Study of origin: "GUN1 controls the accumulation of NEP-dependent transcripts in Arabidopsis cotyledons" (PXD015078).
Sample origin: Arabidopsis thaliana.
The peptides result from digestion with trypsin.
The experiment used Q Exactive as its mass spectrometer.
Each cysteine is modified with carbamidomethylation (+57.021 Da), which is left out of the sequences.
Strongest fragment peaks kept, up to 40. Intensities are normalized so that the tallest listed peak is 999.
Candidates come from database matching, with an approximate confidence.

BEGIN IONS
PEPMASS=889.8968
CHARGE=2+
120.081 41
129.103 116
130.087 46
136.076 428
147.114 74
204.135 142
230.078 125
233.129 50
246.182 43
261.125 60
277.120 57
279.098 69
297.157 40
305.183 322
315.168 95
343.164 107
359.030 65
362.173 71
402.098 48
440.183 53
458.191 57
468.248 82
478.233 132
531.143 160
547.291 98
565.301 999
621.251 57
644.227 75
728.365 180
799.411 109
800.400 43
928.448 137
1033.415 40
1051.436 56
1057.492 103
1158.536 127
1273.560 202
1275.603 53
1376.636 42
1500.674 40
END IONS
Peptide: YN(deam)GGLDTEEAYPYTGK (confident)
Modifications: deamidation on N2
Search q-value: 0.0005
Neutral mass: 1777.779 Da
Order not fixed by the main ion series: Y1-N2, G3-L5
Ions assigned: y1-H2O (129.103), y1-NH3 (130.087), immonium Y (136.076), y1 (147.114), y2 (204.135), internal-N(deam)GG (230.078), internal-YP-CO (233.129), internal-YP (261.125), b2 (279.098), y3 (305.183), internal-N(deam)GGL (343.164), internal-PYT (362.173), y4 (468.248), y5-H2O (547.291), y5 (565.301), b6 (621.251), y6 (728.365), y7 (799.411), y8 (928.448), b10-H2O (1033.415), b10 (1051.436), y9 (1057.492), y10 (1158.536), y11 (1273.560), y14 (1500.674)